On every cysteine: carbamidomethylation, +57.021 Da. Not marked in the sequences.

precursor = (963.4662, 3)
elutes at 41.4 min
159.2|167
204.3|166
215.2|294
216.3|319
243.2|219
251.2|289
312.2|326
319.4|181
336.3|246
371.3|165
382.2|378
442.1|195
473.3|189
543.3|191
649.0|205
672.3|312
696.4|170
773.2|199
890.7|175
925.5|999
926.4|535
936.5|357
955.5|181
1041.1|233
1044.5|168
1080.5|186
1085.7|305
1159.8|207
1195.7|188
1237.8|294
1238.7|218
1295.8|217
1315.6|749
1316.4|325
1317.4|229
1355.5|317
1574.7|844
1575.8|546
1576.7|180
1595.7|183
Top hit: none found
Precursor neutral mass: 2887.377 Da

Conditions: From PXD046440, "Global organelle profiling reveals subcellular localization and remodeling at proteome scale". Species in the dataset: Homo sapiens and Human coronavirus OC43. Conditions of this sample: strain: HEK293; material: cells. Proteolysis was carried out with trypsin. Spectra were acquired by HCD fragmentation; the instrument was Orbitrap Fusion Lumos. MS2 resolution: low (0.5 m/z tolerance).